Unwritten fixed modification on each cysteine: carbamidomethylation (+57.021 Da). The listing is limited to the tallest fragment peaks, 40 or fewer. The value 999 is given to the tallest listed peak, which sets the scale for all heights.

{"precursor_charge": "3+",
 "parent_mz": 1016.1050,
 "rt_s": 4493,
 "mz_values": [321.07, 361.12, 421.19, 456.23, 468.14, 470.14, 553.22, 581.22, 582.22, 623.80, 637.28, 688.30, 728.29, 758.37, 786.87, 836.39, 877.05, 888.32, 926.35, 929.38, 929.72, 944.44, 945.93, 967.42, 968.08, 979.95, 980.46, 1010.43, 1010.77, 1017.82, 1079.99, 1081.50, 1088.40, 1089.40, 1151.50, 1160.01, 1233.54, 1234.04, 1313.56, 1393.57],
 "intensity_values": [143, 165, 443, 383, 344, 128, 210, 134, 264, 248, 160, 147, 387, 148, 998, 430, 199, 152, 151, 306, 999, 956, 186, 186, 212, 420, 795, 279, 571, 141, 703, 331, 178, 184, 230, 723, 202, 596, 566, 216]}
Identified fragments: 321.07 = int. CC, 361.12 = int. CEA, 421.19 = b3, 456.23 = y4, 468.14 = int. CCF, 553.22 = a4, 581.22 = b4, 728.29 = b5, 786.87 = y13^2+, 836.39 = y14^2+, 888.32 = b6, 929.38 = y23^3+, 944.44 = y16^2+, 979.95 = y17^2+, 1010.43 = precursor-NH3^3+, 1010.77 = precursor-NH3^3+ M+1, 1079.99 = y19^2+, 1088.40 = b8, 1089.40 = b8 M+1, 1151.50 = y20-NH3^2+, 1160.01 = y20^2+, 1233.54 = y21^2+, 1313.56 = y22^2+, 1393.57 = y23^2+
What it could be: {"FLCCFCEAATDVPTEYFNHLDHSGR": 0.90}
Formula: C132H188N36O42S3
Calculated monoisotopic mass: 3045.2844 Da
Error: +2.9 ppm
Intensity explained: 66%

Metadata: Source species: Adineta vaga. The sample: material: whole animal soluble protein extract. Digestion enzyme: trypsin. Instrument used: timsTOF Pro.